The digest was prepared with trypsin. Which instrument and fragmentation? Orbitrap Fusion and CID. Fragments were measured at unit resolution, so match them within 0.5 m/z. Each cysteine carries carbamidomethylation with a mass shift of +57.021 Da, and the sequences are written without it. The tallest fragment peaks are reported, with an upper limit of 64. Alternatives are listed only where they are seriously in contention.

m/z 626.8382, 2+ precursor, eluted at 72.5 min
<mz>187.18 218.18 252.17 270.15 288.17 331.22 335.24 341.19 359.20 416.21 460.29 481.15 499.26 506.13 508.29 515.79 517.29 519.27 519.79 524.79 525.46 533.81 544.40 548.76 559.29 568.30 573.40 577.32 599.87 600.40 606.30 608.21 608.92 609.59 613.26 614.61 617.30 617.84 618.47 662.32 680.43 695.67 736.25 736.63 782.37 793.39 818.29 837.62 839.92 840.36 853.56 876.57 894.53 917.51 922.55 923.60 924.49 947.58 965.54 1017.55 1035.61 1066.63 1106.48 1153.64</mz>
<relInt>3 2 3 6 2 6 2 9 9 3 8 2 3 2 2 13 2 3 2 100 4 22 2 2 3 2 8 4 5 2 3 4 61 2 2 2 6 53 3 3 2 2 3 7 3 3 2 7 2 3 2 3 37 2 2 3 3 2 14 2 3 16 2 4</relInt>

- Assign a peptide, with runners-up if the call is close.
  VSTAGTYLELAK (99%)

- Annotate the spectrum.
  b2 (187.18); y2 (218.18); b3-H2O (270.15); b3 (288.17); b4-H2O (341.19); b4 (359.20); b5 (416.21); y4 (460.29); b6-H2O (499.26); b6 (517.29); y10-H2O^2+ (524.79); y10^2+ (533.81); y5 (573.40); y11^2+ (577.32); parent-H2O^2+ (617.84); b7-H2O (662.32); b7 (680.43); b8 (793.39); y7 (837.62); y8-H2O (876.57); y8 (894.53); b9 (922.55); y9-H2O (947.58); y9 (965.54); b10-H2O (1017.55); b10 (1035.61); y10 (1066.63); y11 (1153.64)

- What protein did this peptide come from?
  Glucose-methanol-choline oxidoreductase N-terminal domain-containing protein (AB1Y20_016474, A0AB34IGA6), residues 240 to 251.

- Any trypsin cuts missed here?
  No, none.